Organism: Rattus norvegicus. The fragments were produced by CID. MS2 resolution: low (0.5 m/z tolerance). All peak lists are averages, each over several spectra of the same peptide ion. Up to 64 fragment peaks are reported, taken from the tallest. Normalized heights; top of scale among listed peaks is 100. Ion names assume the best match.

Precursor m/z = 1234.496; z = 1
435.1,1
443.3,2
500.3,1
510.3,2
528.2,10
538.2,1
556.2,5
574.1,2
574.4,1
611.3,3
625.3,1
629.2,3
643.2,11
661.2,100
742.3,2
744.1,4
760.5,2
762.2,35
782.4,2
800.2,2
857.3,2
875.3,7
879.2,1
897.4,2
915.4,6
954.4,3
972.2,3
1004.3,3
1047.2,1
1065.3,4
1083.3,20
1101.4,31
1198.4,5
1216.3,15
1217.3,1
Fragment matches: 661.2 is y6 | 762.2 is y7 | 1101.4 is b10 | 1083.3 is b10-18 | 1216.3 is precursor-18 | 643.2 is y6-18 or a6 | 875.3 is y8 | 556.2 is b5-18 | 1004.3 is y9 | 954.4 is b9-18
Best match: ETEITPEDGED (0.99)
Modified residues: none | Share of listed intensity explained: 78% | Stretches of unproven order: E1-T2, P6-E10